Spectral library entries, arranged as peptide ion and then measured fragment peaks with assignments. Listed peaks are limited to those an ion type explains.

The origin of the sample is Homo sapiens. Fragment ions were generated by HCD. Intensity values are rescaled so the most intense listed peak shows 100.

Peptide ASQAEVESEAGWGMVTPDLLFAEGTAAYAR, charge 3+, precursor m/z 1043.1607
120.081/6 "immonium F"
159.091/12 "immonium W"
175.119/17 "y1"
201.087/6 "internal AE"
213.087/38 "internal PD"
246.156/15 "y2"
287.136/11 "b3"
314.135/15 "internal TPD"
326.171/42 "internal PDL"
358.171/15 "b4"
409.218/23 "y3"
427.219/14 "internal TPDL"
439.255/13 "internal PDLL"
469.205/5 "b5-18"
480.258/36 "y4"
487.215/17 "b5"
551.295/29 "y5"
568.274/10 "b6-18"
652.346/23 "y6"
709.363/99 "y7"
715.327/17 "b7"
747.884/11 "y14(2+)"
838.404/65 "y8"
909.442/95 "y9"
931.399/6 "b9"
1002.437/9 "b10"
1056.511/100 "y10"
1059.464/12 "b11"
1169.589/30 "y11"
1245.552/10 "b12"
1302.564/13 "b13"
1494.760/60 "y14"
1595.811/18 "y15"
Confidence in the match: confident

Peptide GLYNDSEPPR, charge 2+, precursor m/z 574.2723
136.076/92 "immonium Y"
143.118/28 "a2"
171.113/6 "b2"
175.119/21 "y1"
230.079/3 "internal ND"
250.118/2 "internal YN-28"
255.145/2 "y2-17"
272.172/7 "y2"
278.114/15 "internal YN"
351.214/9 "y3-18"
352.196/8 "y3-17"
369.224/100 "y3"
393.140/9 "internal YND"
480.254/1 "y4-18"
498.266/10 "y4"
567.290/2 "y5-18"
585.299/36 "y5"
682.314/2 "y6-18"
700.326/36 "y6"
796.358/2 "y7-18"
797.345/7 "y7-17"
814.369/39 "y7"
960.400/5 "y8-17"
977.434/15 "y8"
Confidence in the match: confident